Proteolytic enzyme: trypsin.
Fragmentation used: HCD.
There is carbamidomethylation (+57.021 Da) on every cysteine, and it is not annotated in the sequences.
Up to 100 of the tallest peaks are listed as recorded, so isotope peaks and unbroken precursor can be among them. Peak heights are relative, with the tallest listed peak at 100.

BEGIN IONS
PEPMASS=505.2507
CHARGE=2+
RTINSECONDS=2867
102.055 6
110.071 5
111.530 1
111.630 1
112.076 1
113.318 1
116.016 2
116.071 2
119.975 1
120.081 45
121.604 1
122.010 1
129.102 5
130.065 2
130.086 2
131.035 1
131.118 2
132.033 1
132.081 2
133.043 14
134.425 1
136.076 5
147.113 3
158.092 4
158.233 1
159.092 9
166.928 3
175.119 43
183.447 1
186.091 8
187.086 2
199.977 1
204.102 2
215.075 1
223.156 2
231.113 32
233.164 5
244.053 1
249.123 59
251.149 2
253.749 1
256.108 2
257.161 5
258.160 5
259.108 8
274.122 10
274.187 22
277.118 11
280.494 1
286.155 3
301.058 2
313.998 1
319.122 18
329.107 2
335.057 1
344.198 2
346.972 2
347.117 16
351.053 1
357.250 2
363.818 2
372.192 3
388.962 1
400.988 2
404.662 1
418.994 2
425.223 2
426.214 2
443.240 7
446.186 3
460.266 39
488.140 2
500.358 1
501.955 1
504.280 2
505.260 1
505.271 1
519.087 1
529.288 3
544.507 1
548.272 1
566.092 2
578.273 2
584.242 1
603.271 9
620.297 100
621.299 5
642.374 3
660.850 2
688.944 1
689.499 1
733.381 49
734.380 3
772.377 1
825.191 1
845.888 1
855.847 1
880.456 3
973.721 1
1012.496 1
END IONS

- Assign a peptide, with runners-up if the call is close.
  EFICWVR
Reliability: very strong
Next best: -

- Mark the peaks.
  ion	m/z
a1	102.06
imm(F)	120.08
imm(C(cam))	133.04
y1-17	158.09
imm(W)	159.09
y1	175.12
a2	249.12
y2-17	257.16
int WV-28	258.16
b2-18	259.11
int IC	274.12
y2	274.19
b2	277.12
int WV	286.16
int CW-28	319.12
int CW	347.12
b3-18	372.19
y3-17	443.24
int CWV	446.19
y3	460.27
y4-17	603.27
y4	620.30
y4 M+1	621.30
y5	733.38
y5 M+1	734.38
y6	880.46

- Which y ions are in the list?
  y1, y2, y3, y4, y5 and y6.

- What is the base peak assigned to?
  m/z 620.297 is due to y4, that is, the last 4 residues (CWVR), charge 1+.